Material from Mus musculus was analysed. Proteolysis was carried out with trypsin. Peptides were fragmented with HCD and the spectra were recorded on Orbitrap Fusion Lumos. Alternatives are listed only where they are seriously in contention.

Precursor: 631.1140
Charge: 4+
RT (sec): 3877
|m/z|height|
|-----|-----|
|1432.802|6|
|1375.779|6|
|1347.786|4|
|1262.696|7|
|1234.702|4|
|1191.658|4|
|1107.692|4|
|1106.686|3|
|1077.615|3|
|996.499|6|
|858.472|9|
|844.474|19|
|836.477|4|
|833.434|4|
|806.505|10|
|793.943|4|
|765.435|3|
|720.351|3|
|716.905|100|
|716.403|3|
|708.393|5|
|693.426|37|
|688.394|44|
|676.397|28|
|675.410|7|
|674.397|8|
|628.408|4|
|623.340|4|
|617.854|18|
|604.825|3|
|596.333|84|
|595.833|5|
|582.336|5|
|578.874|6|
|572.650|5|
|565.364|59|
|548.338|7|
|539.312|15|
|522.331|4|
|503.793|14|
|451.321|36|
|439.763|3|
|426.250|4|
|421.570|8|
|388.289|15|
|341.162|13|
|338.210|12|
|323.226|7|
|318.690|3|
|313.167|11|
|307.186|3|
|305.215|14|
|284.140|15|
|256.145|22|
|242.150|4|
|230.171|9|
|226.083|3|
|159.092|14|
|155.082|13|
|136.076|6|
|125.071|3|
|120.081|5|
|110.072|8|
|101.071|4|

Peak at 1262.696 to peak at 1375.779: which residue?
Gap of 113.083 observed, consistent with residue mass 113.084 for leucine or isoleucine (L/I).

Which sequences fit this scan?
  [TMTpro]-RQFAAQANAIGPWIQNK[TMTpro]: 0.99

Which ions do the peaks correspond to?
101.071: Q immonium, 120.081: F immonium, 155.082: int. GP, 159.092: W immonium, 242.150: int. IQ, 256.145: int. PW-CO, 284.140: int. PW, 305.215: tag ion, 341.162: int. GPW, 439.763: b5(2+), 451.321: y1, 503.793: b6(2+), 539.312: b7(2+), 548.338: y2-NH3, 565.364: y2, 596.333: b8(2+), 623.340: b9-NH3(2+), 675.410: y3-H2O, 676.397: y3-NH3, 688.394: b10(2+), 693.426: y3, 708.393: b11-NH3(2+), 716.905: b11(2+), 765.435: b12(2+), 806.505: y4, 858.472: b13(2+), 1077.615: b7, 1191.658: b8, 1234.702: a9, 1262.696: b9, 1347.786: a10, 1375.779: b10, 1432.802: b11

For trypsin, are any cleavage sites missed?
1 skipped, after R1.